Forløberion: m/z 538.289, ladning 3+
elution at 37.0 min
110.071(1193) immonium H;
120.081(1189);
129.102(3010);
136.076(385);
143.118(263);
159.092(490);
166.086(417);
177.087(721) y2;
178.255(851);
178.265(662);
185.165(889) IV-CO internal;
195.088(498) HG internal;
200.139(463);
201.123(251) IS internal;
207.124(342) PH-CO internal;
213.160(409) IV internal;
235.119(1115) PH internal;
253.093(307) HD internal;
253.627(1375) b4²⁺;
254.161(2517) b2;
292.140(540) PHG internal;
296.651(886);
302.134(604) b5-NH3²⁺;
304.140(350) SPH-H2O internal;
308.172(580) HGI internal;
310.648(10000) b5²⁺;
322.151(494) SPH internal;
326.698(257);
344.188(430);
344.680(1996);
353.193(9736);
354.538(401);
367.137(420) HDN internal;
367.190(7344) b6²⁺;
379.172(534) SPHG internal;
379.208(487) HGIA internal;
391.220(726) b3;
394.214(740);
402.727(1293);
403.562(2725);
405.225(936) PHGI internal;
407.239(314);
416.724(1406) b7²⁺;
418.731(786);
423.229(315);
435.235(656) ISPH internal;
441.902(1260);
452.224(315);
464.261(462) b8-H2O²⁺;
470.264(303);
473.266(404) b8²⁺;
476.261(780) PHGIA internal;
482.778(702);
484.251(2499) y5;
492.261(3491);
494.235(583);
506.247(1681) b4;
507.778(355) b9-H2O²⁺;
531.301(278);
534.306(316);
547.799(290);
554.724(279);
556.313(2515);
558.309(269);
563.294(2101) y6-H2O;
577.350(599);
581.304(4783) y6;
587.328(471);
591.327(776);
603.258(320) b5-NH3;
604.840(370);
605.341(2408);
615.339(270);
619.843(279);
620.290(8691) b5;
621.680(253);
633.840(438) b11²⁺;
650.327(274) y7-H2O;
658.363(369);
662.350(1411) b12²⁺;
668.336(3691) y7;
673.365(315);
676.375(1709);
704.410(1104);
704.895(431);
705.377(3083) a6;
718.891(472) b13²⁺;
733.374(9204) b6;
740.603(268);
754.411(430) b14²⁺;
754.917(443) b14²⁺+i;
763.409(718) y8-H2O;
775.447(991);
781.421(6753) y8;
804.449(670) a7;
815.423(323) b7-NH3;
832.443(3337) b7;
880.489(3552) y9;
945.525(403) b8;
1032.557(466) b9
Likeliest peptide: RPHDNIVISPHGIAS (confidence 99%)
Molecular formula: C70H113N23O21
Monoisotopic mass: 1611.8481 Da
Bond coverage: 13 of 14
From protein: Glia-derived nexin (SERPINE2, P07093)
Location: 46-60
Organism: Homo sapiens
Measured neutral mass: 1611.845 Da
Order taken from the database: R1-P2

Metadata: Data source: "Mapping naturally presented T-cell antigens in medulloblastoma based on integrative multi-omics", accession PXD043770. Taxon: Homo sapiens. Sample conditions: material: brain tumor tissue; clinical group: medulloblastoma; extract: HLA class II immunoprecipitation (Tü39 and L243). Data were acquired on peptides that had not been treated with a protease. MS/MS on Orbitrap Fusion Lumos, fragmentation by HCD.